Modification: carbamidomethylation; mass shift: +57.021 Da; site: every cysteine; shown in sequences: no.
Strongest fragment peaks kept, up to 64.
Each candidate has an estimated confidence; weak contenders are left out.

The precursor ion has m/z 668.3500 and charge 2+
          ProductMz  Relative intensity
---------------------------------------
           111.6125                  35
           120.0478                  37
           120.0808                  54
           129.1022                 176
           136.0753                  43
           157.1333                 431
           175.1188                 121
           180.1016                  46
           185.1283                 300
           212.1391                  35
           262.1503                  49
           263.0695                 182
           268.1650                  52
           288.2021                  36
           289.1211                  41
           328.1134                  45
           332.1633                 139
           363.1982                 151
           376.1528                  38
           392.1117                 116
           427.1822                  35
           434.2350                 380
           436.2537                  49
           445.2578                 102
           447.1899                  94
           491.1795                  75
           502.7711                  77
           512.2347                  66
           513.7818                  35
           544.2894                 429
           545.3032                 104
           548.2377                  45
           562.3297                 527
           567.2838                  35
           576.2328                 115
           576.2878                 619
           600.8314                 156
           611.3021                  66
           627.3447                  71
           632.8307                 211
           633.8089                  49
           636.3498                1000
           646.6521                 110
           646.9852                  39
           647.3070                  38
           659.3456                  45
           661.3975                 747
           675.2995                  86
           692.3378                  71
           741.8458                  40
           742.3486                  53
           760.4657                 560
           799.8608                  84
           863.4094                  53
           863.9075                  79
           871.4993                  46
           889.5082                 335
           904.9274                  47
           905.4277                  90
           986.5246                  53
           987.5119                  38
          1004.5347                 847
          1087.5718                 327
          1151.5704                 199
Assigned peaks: 175.1188 [y1 +R], 262.1503 [y2 +S], 363.1982 [y3 +T], 434.2350 [y4 +A], 562.3297 [y5 +K], 661.3975 [y6 +V], 760.4657 [y7 +V], 889.5082 [y8 +E], 445.2578 [y8^2], 1004.5347 [y9 +D], 502.7711 [y9^2], 1151.5704 [y10 +M[Oxidation]], 576.2878 [y10^2], 632.8307 [y11^2 +L], 185.1283 [b2 +AL], 332.1633 [b3 +M[Oxidation]], 447.1899 [b4 +D], 576.2328 [b5 +E], 675.2995 [b6 +V], 545.3032 [y5-17], 871.4993 [y8-18], 436.2537 [y8-18^2], 986.5246 [y9-18], 987.5119 [y9-17], 1087.5718 [y10-64], 544.2894 [y10-64^2], 567.2838 [y10-18^2], 600.8314 [y11-64^2], 268.1650 [b3-64], 512.2347 [b5-64], 611.3021 [b6-64], 157.1333 [a2], 548.2377 [a5], 647.3070 [a6], 636.3498 [prec-64^2], 659.3456 [prec-18^2], 263.0695 [int M[Oxidation]D], 376.1528 [int LM[Oxidation]D], 392.1117 [int M[Oxidation]DE], 491.1795 [int M[Oxidation]DEV]
Best match: ALM[Oxidation]DEVVKATSR 99%
Mods: oxidation on M3 | Molecular formula: C55H98N16O20S | Intensity explained: 87% | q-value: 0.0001 | Measured neutral mass: 1334.685 Da

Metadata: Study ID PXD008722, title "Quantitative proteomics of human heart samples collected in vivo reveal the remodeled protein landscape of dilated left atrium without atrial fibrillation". The biological material was derived from Homo sapiens. Experimental condition: material: right atrium biopsy; clinical group: mitral valve regurgitation; fraction: 2. Protease for the digest: trypsin. Run on Q Exactive, fragmented with HCD.